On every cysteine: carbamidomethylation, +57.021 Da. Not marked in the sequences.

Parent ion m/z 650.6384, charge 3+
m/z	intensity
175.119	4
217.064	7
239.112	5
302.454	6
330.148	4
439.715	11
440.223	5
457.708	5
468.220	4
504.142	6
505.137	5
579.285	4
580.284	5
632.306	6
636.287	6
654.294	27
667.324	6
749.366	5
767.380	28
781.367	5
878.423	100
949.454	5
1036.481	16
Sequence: HTASAWLM[Oxidation]SAPNSGPHNR
Posterior probability: 0.99
Elemental formula: C82H124N28O26S
Monoisotopic mass: 1948.8962 Da
Precursor error: -1.5 ppm
Share of listed intensity explained: 86%
Cleavages seen: 11 of 17
Protein: N-acetylmuramoyl-L-alanine amidase (PGLYRP2, Q96PD5)
Observed mass: 1948.893 Da
Stretches of unproven order: H1-T2, A3-A5, G14-N17
Fragment ions:
175.119  y1+
239.112  b2+
439.715  y8++
440.223  a5+
457.708  b8++
468.220  b5+
580.284  y5+
636.287  b6-H2O+
654.294  b6+
667.324  y6+
749.366  b7-H2O+
767.380  b7+
781.367  y7+
878.423  y8+
949.454  y9+
1036.481  y10+

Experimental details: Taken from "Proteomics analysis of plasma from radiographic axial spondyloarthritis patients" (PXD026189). In terms of species, the sample is from Homo sapiens. Conditions of this sample: material: depleted plasma; time: baseline; treatment: none (pre-treatment); clinical group: axial spondyloarthritis, non-responder. The digest was prepared with trypsin. The instrument used was Q Exactive HF.